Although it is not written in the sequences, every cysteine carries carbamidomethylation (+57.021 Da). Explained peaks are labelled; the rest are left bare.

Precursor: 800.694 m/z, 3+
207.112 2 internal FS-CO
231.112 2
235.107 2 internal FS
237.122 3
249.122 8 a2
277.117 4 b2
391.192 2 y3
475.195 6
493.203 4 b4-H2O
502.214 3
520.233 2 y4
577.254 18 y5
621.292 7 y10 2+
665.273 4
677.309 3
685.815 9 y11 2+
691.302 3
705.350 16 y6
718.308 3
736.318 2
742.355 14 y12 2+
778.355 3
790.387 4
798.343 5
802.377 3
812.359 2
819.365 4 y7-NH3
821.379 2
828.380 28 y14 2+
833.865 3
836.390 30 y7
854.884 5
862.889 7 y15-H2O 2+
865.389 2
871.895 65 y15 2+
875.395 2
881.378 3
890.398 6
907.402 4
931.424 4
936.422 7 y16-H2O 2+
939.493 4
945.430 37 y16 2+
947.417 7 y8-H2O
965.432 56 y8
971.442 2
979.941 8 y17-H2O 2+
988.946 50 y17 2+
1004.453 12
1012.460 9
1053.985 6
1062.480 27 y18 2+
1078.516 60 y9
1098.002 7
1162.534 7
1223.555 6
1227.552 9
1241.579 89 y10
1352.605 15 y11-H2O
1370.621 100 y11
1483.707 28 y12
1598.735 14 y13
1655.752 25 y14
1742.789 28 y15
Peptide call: EFFSFSGDIEYLEMKGESER
Match confidence: high, 99%
Molecular formula: C107H154N24O37S
Calculated mass: 2399.0627 Da
Share of listed intensity explained: 85%
Bonds covered: 16 of 19
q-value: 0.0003
Precursor neutral mass: 2399.060 Da
Residues whose order the peaks leave open: E1-F2, S18-R20

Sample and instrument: Source organism: Solanum tuberosum. The study examines how the potato immune regulator StBPA1 controls pattern-recognition receptor signalling and resistance to bacterial wilt and late blight. This run is an in vitro kinase assay in which recombinant GST-StBPA was incubated with the MBP-StBAK1 kinase domain, and phosphorylation sites on StBPA were mapped by LC-MS/MS. Sample conditions: material: recombinant protein (GST-StBPA) in vitro kinase reaction; treatment: MBP-StBAK1 kinase domain. The peptides result from digestion with trypsin. MS instrument: Q Exactive.